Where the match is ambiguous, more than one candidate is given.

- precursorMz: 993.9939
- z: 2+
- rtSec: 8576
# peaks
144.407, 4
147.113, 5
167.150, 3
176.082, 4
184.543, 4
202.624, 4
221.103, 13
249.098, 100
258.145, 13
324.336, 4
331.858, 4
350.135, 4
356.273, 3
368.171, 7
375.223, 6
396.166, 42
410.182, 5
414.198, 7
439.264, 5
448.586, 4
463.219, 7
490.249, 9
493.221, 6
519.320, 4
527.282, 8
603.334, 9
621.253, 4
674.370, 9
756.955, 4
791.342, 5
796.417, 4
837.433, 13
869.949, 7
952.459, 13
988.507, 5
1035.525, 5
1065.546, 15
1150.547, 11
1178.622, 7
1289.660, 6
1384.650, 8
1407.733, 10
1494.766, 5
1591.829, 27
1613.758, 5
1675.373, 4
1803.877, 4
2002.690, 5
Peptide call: [-17.0265]-QHFPSTQLLDYALDVEK
Match confidence: 99%
Modifications: cyclisation to pyroglutamate on the N-terminus
Molecular formula: C91H135N21O29
Precursor mass error: -0.1 ppm
Matched intensity: 83%
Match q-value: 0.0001
Measured neutral mass: 1985.973 Da
Peak assignments: [(147.113, "y1"), (221.103, "a2"), (249.098, "b2"), (258.145, "y2-H2O"), (350.135, "int. DYA"), (368.171, "a3"), (375.223, "y3"), (396.166, "b3"), (414.198, "int. PSTQ"), (463.219, "int. LDYA"), (490.249, "y4"), (493.221, "b4"), (527.282, "int. PSTQL"), (603.334, "y5"), (674.370, "y6"), (791.342, "b7-H2O"), (796.417, "y14 2+"), (837.433, "y7"), (869.949, "y15 2+"), (952.459, "y8"), (1035.525, "b9"), (1065.546, "y9"), (1150.547, "b10"), (1178.622, "y10"), (1289.660, "y11-NH3"), (1384.650, "b12"), (1407.733, "y12"), (1494.766, "y13"), (1591.829, "y14")]

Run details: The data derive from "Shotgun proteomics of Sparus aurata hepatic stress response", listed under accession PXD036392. Source species: Sparus aurata. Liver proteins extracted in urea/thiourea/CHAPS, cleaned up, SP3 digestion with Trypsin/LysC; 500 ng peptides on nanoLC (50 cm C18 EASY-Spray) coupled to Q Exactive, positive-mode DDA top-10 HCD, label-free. The sample: material: liver; trial: overcrowding; time: 54 days. Proteolysis: trypsin. The mass spectrometer used for acquisition was Q Exactive.